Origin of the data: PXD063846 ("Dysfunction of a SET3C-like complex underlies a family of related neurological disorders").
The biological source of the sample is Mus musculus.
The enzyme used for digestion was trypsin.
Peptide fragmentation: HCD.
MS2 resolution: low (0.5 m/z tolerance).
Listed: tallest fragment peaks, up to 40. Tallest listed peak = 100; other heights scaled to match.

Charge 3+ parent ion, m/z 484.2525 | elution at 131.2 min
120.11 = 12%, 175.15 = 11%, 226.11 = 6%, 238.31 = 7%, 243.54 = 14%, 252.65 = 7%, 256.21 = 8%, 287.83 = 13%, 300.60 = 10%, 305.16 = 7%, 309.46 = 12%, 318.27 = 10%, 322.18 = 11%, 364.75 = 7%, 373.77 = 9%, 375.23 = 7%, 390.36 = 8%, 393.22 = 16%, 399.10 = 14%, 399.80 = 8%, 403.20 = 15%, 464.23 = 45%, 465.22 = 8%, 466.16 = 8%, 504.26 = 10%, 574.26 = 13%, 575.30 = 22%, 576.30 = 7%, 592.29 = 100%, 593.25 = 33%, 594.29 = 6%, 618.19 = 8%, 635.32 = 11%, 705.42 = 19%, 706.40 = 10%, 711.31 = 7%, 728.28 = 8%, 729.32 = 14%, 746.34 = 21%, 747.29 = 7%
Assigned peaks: imm(F) at 120.11, y1 at 175.15, b5++ at 252.65, b3 at 256.21, b6-H2O++ at 300.60, y2-NH3 at 305.16, y2 at 322.18, b7-H2O++ at 364.75, b7++ at 373.77, y3 at 393.22, b4 at 403.20, y4 at 464.23, y4 13C at 465.22, b5 at 504.26, y5-H2O at 574.26, y5-NH3 at 575.30, y5-NH3 13C at 576.30, y5 at 592.29, y5 13C at 593.25, b6 at 618.19, y6 at 705.42, y6 13C at 706.40, b7-H2O at 728.28, b7-NH3 at 729.32, b7 at 746.34, b7 13C at 747.29
Top candidate: PGTFTNQIQAAFR [99%]
Modifications: none
Mass error: -0.5 ppm
Matched intensity: 77%
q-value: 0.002
Organism: Mus musculus
Observed mass: 1449.736 Da
Specificity: one end was not made by the enzyme